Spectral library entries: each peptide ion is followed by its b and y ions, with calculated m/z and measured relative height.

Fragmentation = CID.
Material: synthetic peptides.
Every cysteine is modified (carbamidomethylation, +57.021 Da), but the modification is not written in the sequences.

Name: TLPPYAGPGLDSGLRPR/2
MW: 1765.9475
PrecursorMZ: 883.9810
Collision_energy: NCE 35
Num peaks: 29
272.172 3 y2
457.264 2 y8++
534.301 2 y10++
541.357 2 y4
562.812 2 y11++
572.308 1 b5
598.378 2 y5
643.345 5 b6
679.862 3 y13++
685.410 48 y6
700.366 3 b7
728.389 4 y14++
748.399 2 b15++
776.915 100 y15++
796.925 3 b16++
797.419 3 b8
800.437 3 y7
833.457 4 y16++
854.441 2 b9
913.521 1 y8
967.525 3 b10
970.543 2 y9
1067.596 4 y10
1082.552 10 b11
1124.617 4 y11
1195.654 3 y12
1455.770 3 y14
1495.790 3 b15
1592.843 2 b16

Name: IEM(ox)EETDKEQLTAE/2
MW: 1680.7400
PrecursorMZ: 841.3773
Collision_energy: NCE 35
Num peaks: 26
320.145 12 y3
390.169 2 b3
433.229 10 y4
519.212 4 b4
561.288 6 y5
582.275 2 y10++
625.266 12 b10++
646.796 4 y11++
648.255 12 b5
681.808 25 b11++
690.330 4 y6
720.314 12 y12++
732.332 98 b12++
749.302 24 b6
767.851 100 b13++
818.425 12 y7
864.329 12 b7
933.452 8 y8
992.424 10 b8
1034.500 14 y9
1121.467 16 b9
1163.543 4 y10
1249.525 35 b10
1292.585 4 y11
1362.609 75 b11
1463.657 12 b12

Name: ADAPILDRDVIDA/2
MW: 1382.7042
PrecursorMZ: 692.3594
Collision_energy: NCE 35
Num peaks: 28
205.082 6 y2
258.108 3 b3
318.166 12 y3
344.685 3 y6++
355.161 6 b4
417.234 4 y4
426.732 2 b8++
458.740 4 y8++
468.245 9 b5
484.246 4 b9++
515.282 4 y9++
532.261 8 y5
533.780 39 b10++
563.809 71 y10++
581.329 21 b6
590.322 100 b11++
599.327 44 y11++
647.836 89 b12++
656.841 19 y12++
803.389 17 y7
852.457 7 b8
916.473 17 y8
967.484 7 b9
1029.557 3 y9
1066.553 75 b10
1126.610 9 y10
1179.637 55 b11
1197.647 1 y11

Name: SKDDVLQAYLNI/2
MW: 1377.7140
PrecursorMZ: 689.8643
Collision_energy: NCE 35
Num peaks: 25
216.134 2 b2
246.145 13 y2
331.161 2 b3
359.229 20 y3
393.703 3 b7++
429.222 3 b8++
446.188 4 b4
510.753 2 b9++
522.292 28 y4
545.257 38 b5
567.295 19 b10++
593.329 36 y5
624.317 100 b11++
646.348 26 y11++
658.341 79 b6
721.388 36 y6
786.399 59 b7
834.472 35 y7
857.436 49 b8
933.540 3 y8
1020.500 57 b9
1048.567 3 y9
1133.584 51 b10
1163.594 4 y10
1247.627 2 b11

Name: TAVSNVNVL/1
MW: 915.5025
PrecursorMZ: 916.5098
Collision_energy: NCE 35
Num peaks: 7
473.235 2 b5
558.325 2 y5
572.304 13 b6
645.357 5 y6
686.347 10 b7
744.425 4 y7
785.415 100 b8

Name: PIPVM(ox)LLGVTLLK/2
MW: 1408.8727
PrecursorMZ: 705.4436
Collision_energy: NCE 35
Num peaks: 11
211.144 1 b2
474.329 3 y4
600.375 100 y11++
630.419 6 y6
656.917 2 y12++
743.503 2 y7
780.469 1 b7
856.587 2 y8
936.559 1 b9
1003.622 4 y9
1199.743 17 y11

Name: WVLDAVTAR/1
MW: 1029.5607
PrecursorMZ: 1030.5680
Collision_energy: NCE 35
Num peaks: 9
399.239 3 b3
517.309 100 y5
585.303 4 b5
632.336 4 y6
684.372 6 b6
745.420 4 y7
785.419 3 b7
844.489 1 y8
856.456 3 b8

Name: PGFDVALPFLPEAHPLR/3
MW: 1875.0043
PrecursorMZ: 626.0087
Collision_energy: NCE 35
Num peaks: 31
297.180 3 y5++
302.150 4 b3
385.256 16 y3
410.227 65 y7++
417.177 26 b4
466.769 12 y8++
516.245 19 b5
522.315 14 y4
540.303 2 y9++
587.282 8 b6
588.830 77 y10++
593.352 13 y5
645.372 28 y11++
680.890 36 y12++
700.366 45 b7
722.394 5 y6
730.425 28 y13++
746.385 9 b14++
787.938 16 y14++
797.419 2 b8
819.447 100 y7
851.454 5 b16++
861.472 14 y15++
889.983 13 y16++
932.531 6 y8
944.488 43 b9
1057.572 28 b10
1079.600 2 y9
1176.652 10 y10
1283.667 2 b12
1354.704 2 b13

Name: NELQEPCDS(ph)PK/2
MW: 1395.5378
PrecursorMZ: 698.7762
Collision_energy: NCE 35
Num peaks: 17
244.093 28 b2
357.177 42 b3
392.141 1 y6++
411.164 6 y3
456.662 10 y7++
485.235 17 b4
520.691 5 y8++
526.191 4 y4
614.278 51 b5
641.755 14 y10++
686.221 10 y5
783.274 100 y6
912.317 30 y7
986.388 4 b8
1040.375 8 y8
1153.387 27 b9
1250.439 1 b10

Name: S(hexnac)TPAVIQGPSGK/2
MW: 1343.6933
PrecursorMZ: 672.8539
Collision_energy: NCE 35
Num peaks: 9
204.134 8 y2
388.219 1 y4
445.241 4 y5
477.274 28 y10++
573.299 2 y6
686.383 5 y7
785.452 2 y8
953.541 7 y10
1141.573 100 b10

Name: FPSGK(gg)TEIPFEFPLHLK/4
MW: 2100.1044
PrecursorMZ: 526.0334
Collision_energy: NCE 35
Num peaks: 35
245.128 6 b2
260.197 1 y2
304.200 11 y5++
316.164 3 b5++
332.160 1 b3
344.196 2 y8+++
366.687 6 b6++
376.546 61 y9+++
377.734 11 y6++
397.256 2 y3
414.241 7 y10+++
431.209 8 b7++
442.255 1 y7++
487.751 45 b8++
490.938 4 y12+++
510.340 3 y4
515.790 4 y8++
564.316 100 y9++
607.393 21 y5
609.811 4 b10++
614.646 3 b15+++
619.668 11 y15+++
620.858 12 y10++
631.320 3 b5
652.019 8 y16+++
674.333 14 b11++
685.379 5 y11++
732.367 2 b6
735.903 8 y12++
747.867 4 b12++
754.461 5 y6
861.410 5 b7
883.504 4 y7
974.494 8 b8
1030.572 1 y8

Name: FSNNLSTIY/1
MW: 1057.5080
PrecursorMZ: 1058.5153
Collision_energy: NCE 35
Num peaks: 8
463.194 3 b4
576.278 18 b5
663.310 10 b6
710.372 2 y6
764.357 15 b7
824.415 30 y7
877.441 100 b8
911.447 1 y8

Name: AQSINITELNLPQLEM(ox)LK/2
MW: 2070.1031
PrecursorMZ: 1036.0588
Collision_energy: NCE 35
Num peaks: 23
407.232 3 y3
536.275 4 y4
627.346 6 b6
649.359 4 y5
728.394 3 b7
777.417 1 y6
857.436 7 b8
874.470 100 y7
936.511 3 y16++
970.520 7 b9
987.554 23 y8
1000.540 2 y17++
1084.563 9 b10
1101.597 33 y9
1197.647 37 b11
1214.681 24 y10
1343.724 11 y11
1422.759 2 b13
1444.772 30 y12
1535.843 3 b14
1557.856 4 y13
1664.885 2 b15
1671.899 6 y14